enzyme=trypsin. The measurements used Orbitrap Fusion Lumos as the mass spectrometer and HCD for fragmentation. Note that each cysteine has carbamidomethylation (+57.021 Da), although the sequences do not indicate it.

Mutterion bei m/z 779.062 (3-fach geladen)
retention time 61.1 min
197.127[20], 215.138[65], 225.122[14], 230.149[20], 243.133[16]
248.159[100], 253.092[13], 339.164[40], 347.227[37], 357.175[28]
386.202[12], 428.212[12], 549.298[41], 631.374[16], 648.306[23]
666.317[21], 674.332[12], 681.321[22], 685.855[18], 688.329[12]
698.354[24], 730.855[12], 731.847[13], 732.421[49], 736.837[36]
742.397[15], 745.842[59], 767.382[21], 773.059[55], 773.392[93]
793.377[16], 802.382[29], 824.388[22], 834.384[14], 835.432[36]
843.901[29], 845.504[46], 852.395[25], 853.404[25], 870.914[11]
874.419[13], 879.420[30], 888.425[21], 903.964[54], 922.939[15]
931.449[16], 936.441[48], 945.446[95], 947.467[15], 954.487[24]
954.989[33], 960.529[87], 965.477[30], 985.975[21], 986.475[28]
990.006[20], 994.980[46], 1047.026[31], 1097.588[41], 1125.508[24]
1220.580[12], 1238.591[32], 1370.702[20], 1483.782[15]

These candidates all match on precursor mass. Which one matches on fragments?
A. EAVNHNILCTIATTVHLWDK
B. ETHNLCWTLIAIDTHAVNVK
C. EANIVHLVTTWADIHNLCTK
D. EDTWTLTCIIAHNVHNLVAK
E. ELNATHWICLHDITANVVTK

Answer: E
Matched b and y ions stand at 1 for A, 1 for B, 3 for C, 0 for D and 31 for E.

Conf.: almost certain, 99%
Annotation: y2 (248.159), y3 (347.227), y6 (631.374), y7 (732.421), y8 (845.504), y9 (960.529), y10 (1097.588), y10^2 (549.298), y12 (1370.702), y12^2 (685.855), y13 (1483.782), y13^2 (742.397), y14^2 (835.432), y15^2 (903.964), y16^2 (954.487), y17^2 (990.006), y18^2 (1047.026), y18^3 (698.354), b2 (243.133), b3 (357.175), b4 (428.212), b6 (666.317), b7 (852.395), b8 (965.477), b9 (1125.508), b10 (1238.591), b11^2 (688.329), b12^2 (745.842), b13^2 (802.382), b15^2 (888.425), b16^2 (945.446), b17^2 (994.980), y2-H2O (230.149), b2-H2O (225.122), b3-H2O (339.164), b6-H2O (648.306), b7-H2O (834.384), b8-H2O (947.467), b10-H2O (1220.580), b12-H2O^2 (736.837), b13-H2O^2 (793.377), b14-H2O^2 (843.901), b15-H2O^2 (879.420), b16-H2O^2 (936.441), b17-H2O^2 (985.975), b17-NH3^2 (986.475), a2 (215.138), precursor-H2O^3 (773.059), precursor-NH3^3 (773.392), internal HD (253.092), internal TANV (386.202), b7 M+1 (853.404), y16^2 M+1 (954.989)